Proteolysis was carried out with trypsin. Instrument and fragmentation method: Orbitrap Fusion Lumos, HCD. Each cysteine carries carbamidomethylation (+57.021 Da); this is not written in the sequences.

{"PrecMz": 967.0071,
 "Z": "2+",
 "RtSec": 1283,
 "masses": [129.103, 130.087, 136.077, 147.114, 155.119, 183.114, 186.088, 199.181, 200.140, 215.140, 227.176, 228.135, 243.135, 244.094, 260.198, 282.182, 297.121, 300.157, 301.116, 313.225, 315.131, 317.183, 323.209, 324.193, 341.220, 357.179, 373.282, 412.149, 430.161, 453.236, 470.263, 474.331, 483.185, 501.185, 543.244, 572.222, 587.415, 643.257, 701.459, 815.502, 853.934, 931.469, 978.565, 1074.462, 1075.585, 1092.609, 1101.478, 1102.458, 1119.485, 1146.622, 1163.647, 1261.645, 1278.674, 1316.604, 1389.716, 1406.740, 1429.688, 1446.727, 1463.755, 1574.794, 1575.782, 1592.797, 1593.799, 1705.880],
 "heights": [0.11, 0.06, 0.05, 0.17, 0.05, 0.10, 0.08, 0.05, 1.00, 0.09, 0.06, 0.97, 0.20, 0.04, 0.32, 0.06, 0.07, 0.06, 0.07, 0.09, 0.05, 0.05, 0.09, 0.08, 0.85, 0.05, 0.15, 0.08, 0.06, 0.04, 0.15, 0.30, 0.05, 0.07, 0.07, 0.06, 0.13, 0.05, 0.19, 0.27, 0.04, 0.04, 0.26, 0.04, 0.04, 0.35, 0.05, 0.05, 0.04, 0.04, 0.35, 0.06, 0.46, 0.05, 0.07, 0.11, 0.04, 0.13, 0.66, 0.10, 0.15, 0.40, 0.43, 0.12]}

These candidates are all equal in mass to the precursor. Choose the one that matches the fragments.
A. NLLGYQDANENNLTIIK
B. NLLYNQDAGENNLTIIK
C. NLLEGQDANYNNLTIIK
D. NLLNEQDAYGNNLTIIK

C
Matching b and y ions: 11 for A, 11 for B, 18 for C and 11 for D.

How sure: 0.99
Peak identities: y1-18 = 129.103 | y1-17 = 130.087 | imm. Y = 136.077 | y1 = 147.114 | GQ internal = 186.088 | LL-28 internal = 199.181 | a2 = 200.140 | LT internal = 215.140 | LL internal = 227.176 | b2 = 228.135 | LE internal = 243.135 | QD internal = 244.094 | y2 = 260.198 | EGQ-18 internal = 297.121 | LEG internal = 300.157 | GQD internal = 301.116 | a3 = 313.225 | EGQ internal = 315.131 | b3-18 = 323.209 | b3-17 = 324.193 | b3 = 341.220 | y3 = 373.282 | EGQD internal = 430.161 | b4-17 = 453.236 | b4 = 470.263 | y4 = 474.331 | y5 = 587.415 | y6 = 701.459 | y7 = 815.502 | y8 = 978.565 | y9-17 = 1075.585 | y9 = 1092.609 | y10-17 = 1146.622 | y10 = 1163.647 | y11-17 = 1261.645 | y11 = 1278.674 | y12-17 = 1389.716 | y12 = 1406.740 | y13-17 = 1446.727 | y13 = 1463.755 | y14-18 = 1574.794 | y14-17 = 1575.782 | y14 = 1592.797 | y14 M+1 = 1593.799 | y15 = 1705.880